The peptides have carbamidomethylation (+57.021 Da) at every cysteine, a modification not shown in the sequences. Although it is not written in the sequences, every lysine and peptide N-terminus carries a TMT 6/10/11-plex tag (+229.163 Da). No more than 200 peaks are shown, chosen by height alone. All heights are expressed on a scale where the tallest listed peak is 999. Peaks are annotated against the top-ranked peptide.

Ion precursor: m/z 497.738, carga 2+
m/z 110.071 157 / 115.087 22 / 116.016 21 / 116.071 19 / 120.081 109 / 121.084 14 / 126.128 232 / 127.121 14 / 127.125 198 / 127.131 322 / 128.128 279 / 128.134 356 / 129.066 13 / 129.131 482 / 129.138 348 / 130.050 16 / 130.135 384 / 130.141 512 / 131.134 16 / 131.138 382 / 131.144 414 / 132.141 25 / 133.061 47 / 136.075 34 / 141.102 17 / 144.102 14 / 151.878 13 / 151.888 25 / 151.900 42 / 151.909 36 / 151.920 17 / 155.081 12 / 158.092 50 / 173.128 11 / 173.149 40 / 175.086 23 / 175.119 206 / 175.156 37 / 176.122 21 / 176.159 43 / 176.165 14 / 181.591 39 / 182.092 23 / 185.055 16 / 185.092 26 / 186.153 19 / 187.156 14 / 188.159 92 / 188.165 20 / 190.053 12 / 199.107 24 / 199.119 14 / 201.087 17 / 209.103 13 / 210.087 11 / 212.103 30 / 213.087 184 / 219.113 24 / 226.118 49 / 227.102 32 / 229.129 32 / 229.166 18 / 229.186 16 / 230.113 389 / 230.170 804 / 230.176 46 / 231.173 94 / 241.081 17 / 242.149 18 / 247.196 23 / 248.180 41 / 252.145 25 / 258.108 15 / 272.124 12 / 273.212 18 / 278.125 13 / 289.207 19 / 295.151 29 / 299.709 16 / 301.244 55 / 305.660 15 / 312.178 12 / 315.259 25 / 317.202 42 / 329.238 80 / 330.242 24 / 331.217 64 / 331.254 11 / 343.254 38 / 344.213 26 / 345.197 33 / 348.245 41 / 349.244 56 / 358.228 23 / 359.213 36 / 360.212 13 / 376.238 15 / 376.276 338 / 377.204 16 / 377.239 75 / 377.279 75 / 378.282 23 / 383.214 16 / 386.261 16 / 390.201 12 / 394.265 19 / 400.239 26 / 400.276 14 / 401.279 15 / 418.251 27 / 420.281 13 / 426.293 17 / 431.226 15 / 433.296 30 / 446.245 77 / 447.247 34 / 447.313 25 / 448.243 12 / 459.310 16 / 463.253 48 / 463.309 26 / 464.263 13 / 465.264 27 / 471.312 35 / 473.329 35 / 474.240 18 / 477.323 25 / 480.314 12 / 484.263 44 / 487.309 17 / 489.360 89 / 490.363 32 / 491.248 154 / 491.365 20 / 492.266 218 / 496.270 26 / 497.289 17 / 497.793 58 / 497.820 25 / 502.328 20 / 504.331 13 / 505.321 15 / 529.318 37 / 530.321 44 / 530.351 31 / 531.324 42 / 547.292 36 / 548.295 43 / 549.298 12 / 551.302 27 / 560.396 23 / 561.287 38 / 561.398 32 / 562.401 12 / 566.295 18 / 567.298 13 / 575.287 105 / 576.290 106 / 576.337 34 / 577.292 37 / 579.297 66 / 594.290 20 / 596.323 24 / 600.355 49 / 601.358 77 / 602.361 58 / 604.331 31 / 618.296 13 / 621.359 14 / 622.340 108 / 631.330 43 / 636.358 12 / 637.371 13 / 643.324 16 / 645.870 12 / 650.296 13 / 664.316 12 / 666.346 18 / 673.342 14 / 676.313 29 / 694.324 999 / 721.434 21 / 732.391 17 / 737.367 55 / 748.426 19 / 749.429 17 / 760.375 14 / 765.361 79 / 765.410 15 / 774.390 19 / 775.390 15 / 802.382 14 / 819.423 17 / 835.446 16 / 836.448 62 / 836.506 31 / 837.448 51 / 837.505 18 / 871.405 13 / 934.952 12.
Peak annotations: 133.06 y1, 230.11 y2, 377.24 b1, 492.27 b2, 579.30 b3, 694.32 b4, 765.36 b5, 212.10 y2-H2O, 213.09 y2-NH3, 561.29 b3-H2O, 676.31 b4-H2O, 349.24 a1, 551.30 a3, 737.37 a5, 120.08 imm F, 230.17 tag ion, 126.13 tag reporter, 127.12 tag reporter, 127.13 tag reporter, 127.13 tag reporter, 128.13 tag reporter, 128.13 tag reporter, 129.13 tag reporter, 129.14 tag reporter, 130.14 tag reporter, 130.14 tag reporter, 131.13 tag reporter, 131.14 tag reporter, 131.14 tag reporter, 121.08 imm F isotope, 132.14 tag reporter isotope, 231.17 tag ion isotope
Possible peptides:
* FDSDAPN (prob. 0.98)
Formula: C40[13C]4H64N9[15N]O16
Peptide ends: one end was not made by the enzyme
Stretches of unproven order: none

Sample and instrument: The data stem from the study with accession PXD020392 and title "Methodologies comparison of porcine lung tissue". The sample analysed here came from Sus scrofa domesticus. Experimental condition: material: lung tissue; tmt mix: control and hydrogen sulfide inhalation lung samples; fraction: fraction 4. Protease for the digest: trypsin. The spectra come from Orbitrap Fusion Lumos, and fragmentation was by HCD.